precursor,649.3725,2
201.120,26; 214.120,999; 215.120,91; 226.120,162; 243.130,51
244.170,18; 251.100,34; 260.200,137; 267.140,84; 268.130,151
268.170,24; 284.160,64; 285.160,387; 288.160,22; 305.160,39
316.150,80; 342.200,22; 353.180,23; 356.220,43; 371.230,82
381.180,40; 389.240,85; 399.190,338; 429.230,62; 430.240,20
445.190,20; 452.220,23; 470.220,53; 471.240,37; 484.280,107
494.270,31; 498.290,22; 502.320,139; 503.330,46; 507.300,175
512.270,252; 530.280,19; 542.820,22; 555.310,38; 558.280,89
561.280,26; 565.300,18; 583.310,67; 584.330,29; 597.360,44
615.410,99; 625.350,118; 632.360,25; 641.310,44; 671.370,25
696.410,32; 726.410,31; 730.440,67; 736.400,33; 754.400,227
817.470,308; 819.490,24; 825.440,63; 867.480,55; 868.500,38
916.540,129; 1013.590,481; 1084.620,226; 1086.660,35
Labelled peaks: 260.20 = y2 +IK, 389.24 = y3 +E, 502.32 = y4 +I, 615.41 = y5 +I, 730.44 = y6 +D, 817.47 = y7 +S, 916.54 = y8 +V, 1013.59 = y9 +P, 507.30 = y9(2+), 1084.62 = y10 +A, 542.82 = y10(2+), 214.12 = b2 +NV, 285.16 = b3 +A, 371.23 = y3-18, 498.29 = y9-18(2+), 268.13 = b3-17, 284.16 = internal PVS, 316.15 = internal SDI, 356.22 = internal IIE, 399.19 = internal PVSD, 512.27 = internal PVSDI
Assignment: NVAPVSDIIEIK, probability 99%
Mods: none
Matched intensity: 67%
Backbone bonds with an ion: 9 of 11
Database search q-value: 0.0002
Measured neutral mass: 1296.730 Da
Specificity: one end was not made by the enzyme

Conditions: The material is from Rattus norvegicus. The peptides result from digestion with trypsin. The data come from Q Exactive HF-X.